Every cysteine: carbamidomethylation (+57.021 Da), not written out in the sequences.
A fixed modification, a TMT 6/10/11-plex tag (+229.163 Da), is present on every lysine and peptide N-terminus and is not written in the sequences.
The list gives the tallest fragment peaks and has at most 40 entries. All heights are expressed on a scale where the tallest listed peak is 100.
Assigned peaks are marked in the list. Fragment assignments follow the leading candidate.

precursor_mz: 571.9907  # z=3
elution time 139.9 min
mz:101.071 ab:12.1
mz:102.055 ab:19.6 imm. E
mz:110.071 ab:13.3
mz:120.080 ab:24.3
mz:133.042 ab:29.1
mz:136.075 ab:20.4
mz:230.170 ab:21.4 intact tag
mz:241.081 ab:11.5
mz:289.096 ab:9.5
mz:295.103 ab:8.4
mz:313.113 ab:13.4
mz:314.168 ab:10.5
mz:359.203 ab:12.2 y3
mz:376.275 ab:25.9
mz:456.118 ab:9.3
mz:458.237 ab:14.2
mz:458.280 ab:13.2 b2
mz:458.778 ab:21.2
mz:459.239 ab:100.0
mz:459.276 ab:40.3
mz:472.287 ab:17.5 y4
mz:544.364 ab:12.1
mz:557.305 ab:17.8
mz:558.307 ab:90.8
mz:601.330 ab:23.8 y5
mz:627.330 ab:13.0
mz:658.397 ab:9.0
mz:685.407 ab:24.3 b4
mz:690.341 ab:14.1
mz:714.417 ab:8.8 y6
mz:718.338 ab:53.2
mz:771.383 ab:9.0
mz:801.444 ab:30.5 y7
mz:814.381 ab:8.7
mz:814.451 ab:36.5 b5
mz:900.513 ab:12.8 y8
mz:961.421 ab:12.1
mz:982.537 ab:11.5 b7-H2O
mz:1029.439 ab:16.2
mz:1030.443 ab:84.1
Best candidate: DLNLEVSIELPSR (99%)
Calculated monoisotopic mass: 1712.9512 Da
Mass error: -0.5 ppm
Explained intensity: 25%
Bonds covered: 8 of 12
From protein: Complement C3 (C3, A0ABI8ASK7)
Neutral mass: 1712.950 Da

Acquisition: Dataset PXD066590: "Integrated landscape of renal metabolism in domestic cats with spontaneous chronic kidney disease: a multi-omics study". The sample is from Felis catus. The study profiles metabolic reprogramming in the kidneys of domestic cats with spontaneous chronic kidney disease, comparing healthy controls, early-stage (IRIS 1/2) and late-stage (IRIS 3/4) CKD. Renal cortex and medulla proteomes were measured with TMT 6-plex multiplexing, with pooled reference channels in every set, alongside serum metabolomics and tissue RNA-seq. Experimental condition: material: kidney cortex. Protein digestion was performed with trypsin. The instrument used was Orbitrap Fusion Lumos.